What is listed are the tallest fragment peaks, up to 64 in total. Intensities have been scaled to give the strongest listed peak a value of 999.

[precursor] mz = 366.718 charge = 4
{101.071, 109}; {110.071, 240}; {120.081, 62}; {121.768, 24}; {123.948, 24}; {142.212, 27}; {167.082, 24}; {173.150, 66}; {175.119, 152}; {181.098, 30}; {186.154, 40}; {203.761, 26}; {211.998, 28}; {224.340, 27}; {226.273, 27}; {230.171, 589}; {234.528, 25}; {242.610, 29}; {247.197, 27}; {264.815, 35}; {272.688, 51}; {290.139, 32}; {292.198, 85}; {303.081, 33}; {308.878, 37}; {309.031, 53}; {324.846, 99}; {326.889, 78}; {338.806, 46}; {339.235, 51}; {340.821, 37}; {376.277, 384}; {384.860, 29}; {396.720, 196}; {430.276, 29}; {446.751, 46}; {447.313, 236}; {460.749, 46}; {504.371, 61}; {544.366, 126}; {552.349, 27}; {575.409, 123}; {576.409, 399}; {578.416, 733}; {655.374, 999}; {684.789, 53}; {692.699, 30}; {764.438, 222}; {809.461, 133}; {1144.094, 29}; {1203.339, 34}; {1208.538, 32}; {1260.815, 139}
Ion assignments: 376.277: y(1); 447.313: y(2); 544.366: y(3); 272.688: y(3)^2; 655.374: b(4); 396.720: b(5)^2; 264.815: b(5)^3; 460.749: b(6)^2; 101.071: immonium Q; 110.071: immonium H; 230.171: tag ion
Top hit: (+229.16)-RGPDHQPAK(+229.16) 99%
Mods: a TMT 6/10/11-plex tag on the N-terminus and a TMT 6/10/11-plex tag on K9 | Molecular formula: C58[13C]8H108N18[15N]2O17 | Backbone bonds with an ion: 5 of 8 | Precursor neutral mass: 1462.843 Da

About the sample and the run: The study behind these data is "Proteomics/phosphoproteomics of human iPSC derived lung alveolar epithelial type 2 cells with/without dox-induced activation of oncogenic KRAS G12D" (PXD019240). This one is from Homo sapiens. Proteins were subjected to digestion with trypsin. Mass spectrometer: Q Exactive HF-X. Fragments with a clear isotope pattern were recalculated as singly charged ions.